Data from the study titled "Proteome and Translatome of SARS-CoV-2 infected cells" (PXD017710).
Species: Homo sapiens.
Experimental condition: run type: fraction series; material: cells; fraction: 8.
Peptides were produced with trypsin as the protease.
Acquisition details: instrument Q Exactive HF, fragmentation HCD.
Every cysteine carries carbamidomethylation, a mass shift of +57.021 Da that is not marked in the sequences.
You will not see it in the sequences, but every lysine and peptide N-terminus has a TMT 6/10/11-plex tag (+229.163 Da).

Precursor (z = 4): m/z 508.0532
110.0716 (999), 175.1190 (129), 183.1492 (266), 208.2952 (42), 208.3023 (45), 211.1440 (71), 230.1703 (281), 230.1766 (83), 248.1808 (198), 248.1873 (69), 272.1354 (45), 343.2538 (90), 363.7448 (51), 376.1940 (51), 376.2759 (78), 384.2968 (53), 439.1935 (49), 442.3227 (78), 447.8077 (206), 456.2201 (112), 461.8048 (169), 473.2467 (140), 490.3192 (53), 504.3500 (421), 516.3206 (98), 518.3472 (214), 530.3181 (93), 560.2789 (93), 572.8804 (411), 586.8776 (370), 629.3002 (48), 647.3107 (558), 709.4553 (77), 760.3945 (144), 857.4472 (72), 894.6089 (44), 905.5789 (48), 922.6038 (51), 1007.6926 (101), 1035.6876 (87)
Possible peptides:
#1 LVQRPVIHPLSSPSNR, 99%
Modifications: only the fixed ones | Formula: C87[13C]4H154N27[15N]O24 | Theoretical neutral mass: 2028.1795 Da | Intensity explained: 70% | Bonds covered: 12 of 15 | Protein: Cytosolic arginine sensor for mTORC1 subunit 2 (CASTOR2, A6NHX0) | Position in protein: 170-185 | Species: Homo sapiens
Marked peaks:
ion	m/z
immonium H	110.0716
y_6	647.3107
b_8^2	586.8776
whole tag	230.1703
internal PL-28	183.1492
b_7^2	518.3472
b_6^2	461.8048
y_7	760.3945
y_4	473.2467
y_1	175.1190
y_4-17	456.2201
a_7	1007.6926
y_5	560.2789
b_1	343.2538
b_7	1035.6876
b_2	442.3227
b_4-17	709.4553
y_8	857.4472
internal PL	211.1440
y_3	376.1940
b_4^2	363.7448
b_6	922.6038
b_6-17	905.5789
y_6-18	629.3002
y_2-17	272.1354
a_6	894.6089